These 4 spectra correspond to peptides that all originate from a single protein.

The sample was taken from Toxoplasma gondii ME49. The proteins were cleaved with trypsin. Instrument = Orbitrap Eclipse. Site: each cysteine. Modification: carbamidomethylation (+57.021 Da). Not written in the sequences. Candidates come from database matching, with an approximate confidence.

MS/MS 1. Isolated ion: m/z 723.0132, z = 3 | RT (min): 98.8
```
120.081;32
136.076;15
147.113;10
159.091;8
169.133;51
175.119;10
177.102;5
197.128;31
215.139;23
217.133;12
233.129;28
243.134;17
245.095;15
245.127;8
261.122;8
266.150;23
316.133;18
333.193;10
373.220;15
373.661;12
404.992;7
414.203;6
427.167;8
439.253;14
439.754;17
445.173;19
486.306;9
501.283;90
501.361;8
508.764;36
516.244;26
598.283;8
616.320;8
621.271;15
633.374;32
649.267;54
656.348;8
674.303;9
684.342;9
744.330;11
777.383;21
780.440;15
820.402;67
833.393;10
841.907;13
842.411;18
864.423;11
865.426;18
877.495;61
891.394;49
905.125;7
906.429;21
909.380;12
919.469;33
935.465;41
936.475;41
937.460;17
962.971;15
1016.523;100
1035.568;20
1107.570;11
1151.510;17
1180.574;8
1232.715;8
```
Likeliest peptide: LEPM(+15.99)AEGFPYPVGFDPAWK (very high, 99%)
Assignments:
```
120.081;32 "Imm-F"
136.076;15 "Imm-Y"
147.113;10 "y(1)+"
159.091;8 "Imm-W"
169.133;51 "none"
175.119;10 "none"
177.102;5 "none"
197.128;31 "none"
215.139;23 "a(2)+"
217.133;12 "none"
233.129;28 "none"
243.134;17 "b(2)+"
245.095;15 "none"
245.127;8 "none"
261.122;8 "none"
266.150;23 "none"
316.133;18 "int(PM(+15.99)A)"
333.193;10 "y(2)+"
373.220;15 "none"
373.661;12 "none"
404.992;7 "none"
414.203;6 "none"
427.167;8 "none"
439.253;14 "none"
439.754;17 "none"
445.173;19 "none"
486.306;9 "none"
501.283;90 "y(4)+"
501.361;8 "none"
508.764;36 "y(9)++"
516.244;26 "int(PVGFD)"
598.283;8 "none"
616.320;8 "none"
621.271;15 "none"
633.374;32 "none"
649.267;54 "int(PM(+15.99)AEGF)"
656.348;8 "none"
674.303;9 "none"
684.342;9 "none"
744.330;11 "b(7)+"
777.383;21 "none"
780.440;15 "none"
820.402;67 "y(7)+"
833.393;10 "none"
841.907;13 "none"
842.411;18 "none"
864.423;11 "none"
865.426;18 "none"
877.495;61 "none"
891.394;49 "b(8)+"
905.125;7 "none"
906.429;21 "none"
909.380;12 "none"
919.469;33 "y(8)+"
935.465;41 "none"
936.475;41 "none"
937.460;17 "none"
962.971;15 "none"
1016.523;100 "y(9)+"
1035.568;20 "none"
1107.570;11 "none"
1151.510;17 "b(10)+"
1180.574;8 "none"
1232.715;8 "none"
```

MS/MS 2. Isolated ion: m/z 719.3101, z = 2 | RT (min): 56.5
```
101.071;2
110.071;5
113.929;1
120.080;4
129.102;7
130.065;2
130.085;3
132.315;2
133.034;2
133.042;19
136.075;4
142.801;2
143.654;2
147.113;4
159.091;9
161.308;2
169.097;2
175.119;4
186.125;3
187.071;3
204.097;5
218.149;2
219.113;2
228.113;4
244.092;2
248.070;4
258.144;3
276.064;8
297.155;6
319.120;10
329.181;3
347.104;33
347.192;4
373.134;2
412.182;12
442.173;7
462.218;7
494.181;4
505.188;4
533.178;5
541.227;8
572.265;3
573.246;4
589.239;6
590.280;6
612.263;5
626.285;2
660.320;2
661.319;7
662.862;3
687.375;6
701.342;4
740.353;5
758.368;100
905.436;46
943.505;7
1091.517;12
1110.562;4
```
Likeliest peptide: ADCWFPAQDEAK (very high, 99%)
Assignments:
```
101.071;2 "Imm-Q"
110.071;5 "none"
113.929;1 "none"
120.080;4 "Imm-F"
129.102;7 "y(1)-H2O+"
130.065;2 "none"
130.085;3 "y(1)-NH3+"
132.315;2 "none"
133.034;2 "none"
133.042;19 "Imm-C(cam)"
136.075;4 "none"
142.801;2 "none"
143.654;2 "none"
147.113;4 "y(1)+"
159.091;9 "Imm-W"
161.308;2 "none"
169.097;2 "int(PA)"
175.119;4 "none"
186.125;3 "none"
187.071;3 "b(2)+"
204.097;5 "none"
218.149;2 "y(2)+"
219.113;2 "none"
228.113;4 "none"
244.092;2 "int(QD)"
248.070;4 "int(DC-CO)"
258.144;3 "none"
276.064;8 "int(DC)"
297.155;6 "int(PAQ)"
319.120;10 "none"
329.181;3 "y(3)-H2O+"
347.104;33 "b(3)+"
347.192;4 "y(3)+"
373.134;2 "int(QDE)"
412.182;12 "int(PAQD)"
442.173;7 "none"
462.218;7 "y(4)+"
494.181;4 "none"
505.188;4 "a(4)+"
533.178;5 "b(4)+"
541.227;8 "int(PAQDE)"
572.265;3 "y(5)-H2O+"
573.246;4 "y(5)-NH3+"
589.239;6 "none"
590.280;6 "y(5)+"
612.263;5 "int(PAQDEA)"
626.285;2 "y(10)++"
660.320;2 "none"
661.319;7 "y(6)+"
662.862;3 "none"
687.375;6 "none"
701.342;4 "none"
740.353;5 "y(7)-H2O+"
758.368;100 "y(7)+"
905.436;46 "y(8)+"
943.505;7 "none"
1091.517;12 "y(9)+"
1110.562;4 "none"
```

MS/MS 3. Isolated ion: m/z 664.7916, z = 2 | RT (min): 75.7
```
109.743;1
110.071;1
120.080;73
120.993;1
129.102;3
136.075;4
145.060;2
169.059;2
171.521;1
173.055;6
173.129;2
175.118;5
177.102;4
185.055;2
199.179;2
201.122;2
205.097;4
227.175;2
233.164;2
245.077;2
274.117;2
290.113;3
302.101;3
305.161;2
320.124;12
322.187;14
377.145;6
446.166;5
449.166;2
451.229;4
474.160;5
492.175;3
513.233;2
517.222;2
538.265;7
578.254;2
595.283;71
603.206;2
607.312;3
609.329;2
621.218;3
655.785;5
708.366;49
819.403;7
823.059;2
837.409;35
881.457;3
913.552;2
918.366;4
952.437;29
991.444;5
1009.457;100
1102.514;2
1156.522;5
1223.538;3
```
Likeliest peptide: DGFGDELGSEFR (very high, 99%)
Assignments:
```
109.743;1 "none"
110.071;1 "none"
120.080;73 "Imm-F"
120.993;1 "none"
129.102;3 "none"
136.075;4 "none"
145.060;2 "a(2)+"
169.059;2 "none"
171.521;1 "none"
173.055;6 "b(2)+"
173.129;2 "none"
175.118;5 "y(1)+"
177.102;4 "int(GF-CO)"
185.055;2 "none"
199.179;2 "none"
201.122;2 "none"
205.097;4 "int(GF)"
227.175;2 "none"
233.164;2 "none"
245.077;2 "int(DE)"
274.117;2 "none"
290.113;3 "none"
302.101;3 "none"
305.161;2 "y(2)-NH3+"
320.124;12 "b(3)+"
322.187;14 "y(2)+"
377.145;6 "b(4)+"
446.166;5 "none"
449.166;2 "int(FGDE)"
451.229;4 "y(3)+"
474.160;5 "b(5)-H2O+"
492.175;3 "b(5)+"
513.233;2 "none"
517.222;2 "none"
538.265;7 "y(4)+"
578.254;2 "y(5)-NH3+"
595.283;71 "y(5)+"
603.206;2 "b(6)-H2O+"
607.312;3 "none"
609.329;2 "none"
621.218;3 "b(6)+"
655.785;5 "parent-H2O++"
708.366;49 "y(6)+"
819.403;7 "y(7)-H2O+"
823.059;2 "none"
837.409;35 "y(7)+"
881.457;3 "none"
913.552;2 "none"
918.366;4 "none"
952.437;29 "y(8)+"
991.444;5 "y(9)-H2O+"
1009.457;100 "y(9)+"
1102.514;2 "none"
1156.522;5 "y(10)+"
1223.538;3 "none"
```

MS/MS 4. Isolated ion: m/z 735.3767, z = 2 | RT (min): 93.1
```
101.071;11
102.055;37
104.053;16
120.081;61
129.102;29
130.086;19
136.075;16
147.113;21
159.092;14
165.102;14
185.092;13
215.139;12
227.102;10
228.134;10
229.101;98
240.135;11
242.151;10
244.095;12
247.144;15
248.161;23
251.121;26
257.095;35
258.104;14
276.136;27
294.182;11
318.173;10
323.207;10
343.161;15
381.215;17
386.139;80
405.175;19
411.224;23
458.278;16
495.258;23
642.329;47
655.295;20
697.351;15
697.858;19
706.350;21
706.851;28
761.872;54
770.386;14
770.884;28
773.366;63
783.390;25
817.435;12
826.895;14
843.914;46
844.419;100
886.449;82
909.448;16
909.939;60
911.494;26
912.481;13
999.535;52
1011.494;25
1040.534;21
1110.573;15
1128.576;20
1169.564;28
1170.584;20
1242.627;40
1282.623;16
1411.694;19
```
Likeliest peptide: GAVNELLMFNSFK (very high, 99%)
Assignments:
```
101.071;11 "a(2)+"
102.055;37 "Imm-E"
104.053;16 "Imm-M"
120.081;61 "Imm-F"
129.102;29 "y(1)-H2O+"
130.086;19 "y(1)-NH3+"
136.075;16 "none"
147.113;21 "y(1)+"
159.092;14 "none"
165.102;14 "none"
185.092;13 "none"
215.139;12 "none"
227.102;10 "none"
228.134;10 "b(3)+"
229.101;98 "none"
240.135;11 "none"
242.151;10 "none"
244.095;12 "none"
247.144;15 "none"
248.161;23 "none"
251.121;26 "none"
257.095;35 "none"
258.104;14 "none"
276.136;27 "none"
294.182;11 "y(2)+"
318.173;10 "none"
323.207;10 "none"
343.161;15 "int(VNE)"
381.215;17 "y(3)+"
386.139;80 "none"
405.175;19 "none"
411.224;23 "none"
458.278;16 "none"
495.258;23 "y(4)+"
642.329;47 "y(5)+"
655.295;20 "none"
697.351;15 "none"
697.858;19 "y(12)-H2O++"
706.350;21 "none"
706.851;28 "none"
761.872;54 "none"
770.386;14 "none"
770.884;28 "none"
773.366;63 "y(6)+"
783.390;25 "none"
817.435;12 "none"
826.895;14 "none"
843.914;46 "none"
844.419;100 "none"
886.449;82 "y(7)+"
909.448;16 "none"
909.939;60 "none"
911.494;26 "none"
912.481;13 "none"
999.535;52 "y(8)+"
1011.494;25 "none"
1040.534;21 "none"
1110.573;15 "y(9)-H2O+"
1128.576;20 "y(9)+"
1169.564;28 "none"
1170.584;20 "none"
1242.627;40 "y(10)+"
1282.623;16 "none"
1411.694;19 "none"
```

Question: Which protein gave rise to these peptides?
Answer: Vacuolar proton translocating ATPase subunit, putative (TGME49_290720, S8F3H5).

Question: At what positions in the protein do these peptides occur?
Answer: DGFGDELGSEFR (291-302), ADCWFPAQDEAK (477-488), LEPMAEGFPYPVGFDPAWK (669-687), GAVNELLMFNSFK (688-700).

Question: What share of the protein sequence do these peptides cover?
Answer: Covered: 56 of 1066 residues = 5%.